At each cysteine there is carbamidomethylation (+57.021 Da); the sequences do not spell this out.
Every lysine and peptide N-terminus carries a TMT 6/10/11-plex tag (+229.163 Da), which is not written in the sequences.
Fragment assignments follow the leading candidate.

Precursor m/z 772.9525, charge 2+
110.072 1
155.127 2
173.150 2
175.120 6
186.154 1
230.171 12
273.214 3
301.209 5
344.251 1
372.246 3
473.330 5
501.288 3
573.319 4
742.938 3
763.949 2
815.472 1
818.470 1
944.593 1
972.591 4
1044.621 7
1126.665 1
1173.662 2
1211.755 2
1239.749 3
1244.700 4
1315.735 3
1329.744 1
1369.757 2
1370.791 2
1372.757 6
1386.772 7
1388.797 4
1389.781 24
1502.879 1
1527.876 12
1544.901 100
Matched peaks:
175.12,y1 +R
573.32,y5
1044.62,y8 +GGK
1173.66,y9 +E
1244.70,y10 +A
301.21,b1 +A
372.25,b2 +A
501.29,b3 +E
972.59,b6 +GGK
1126.67,b8 +PG
1239.75,b9 +I
1370.79,b10 +M
273.21,a1
344.25,a2
944.59,a6
1211.76,a9
763.95,prec-H2O(2+)
1544.90,prec
230.17,intact tag
Candidates, best first:
1) AAEGGKPGIMR (prob. 99%)
Modifications: only the fixed ones | Error: -0.4 ppm | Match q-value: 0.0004 | From protein: DUF5666 domain-containing protein (H16_A0496, Q0KEC5) | Residues: 116-126 | Organism: Cupriavidus necator | Residues the ladder does not order: G4-K6, P7-G8

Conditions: Taxonomy: Cupriavidus necator H16. The sample: strain: H16; material: cells. Digested with trypsin. The measurements were made on Q Exactive. Peaks come from MaxQuant's processed lists, in which most multiply charged fragments are given as 1+.